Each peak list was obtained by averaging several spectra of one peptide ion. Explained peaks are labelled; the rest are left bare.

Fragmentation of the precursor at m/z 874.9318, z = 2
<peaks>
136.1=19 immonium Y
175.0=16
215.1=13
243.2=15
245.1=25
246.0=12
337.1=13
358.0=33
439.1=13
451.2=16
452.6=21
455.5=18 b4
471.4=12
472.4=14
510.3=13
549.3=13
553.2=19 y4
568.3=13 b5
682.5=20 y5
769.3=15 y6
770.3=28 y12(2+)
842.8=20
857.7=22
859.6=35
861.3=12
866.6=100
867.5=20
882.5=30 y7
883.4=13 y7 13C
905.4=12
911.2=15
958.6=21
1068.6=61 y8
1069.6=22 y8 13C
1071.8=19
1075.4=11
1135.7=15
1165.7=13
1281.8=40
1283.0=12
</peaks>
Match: Q[-17.0265]VPM[+15.9949]LLWLSEDYQK [0.99]
Mods: cyclisation to pyroglutamate on Q1 and oxidation on M4
Theoretical neutral mass: 1747.8491 Da
Matched intensity: 30%
Bonds covered: 8 of 13
Protein: Phosphoethanolamine transferase EptA (eptA, P30845)
Species: Escherichia coli
Order taken from the database: Q1-V2, P3-M4, D11-K14

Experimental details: Source species: Escherichia coli. The fragmentation method was HCD. The fragment scans are low resolution (about ±0.5 m/z).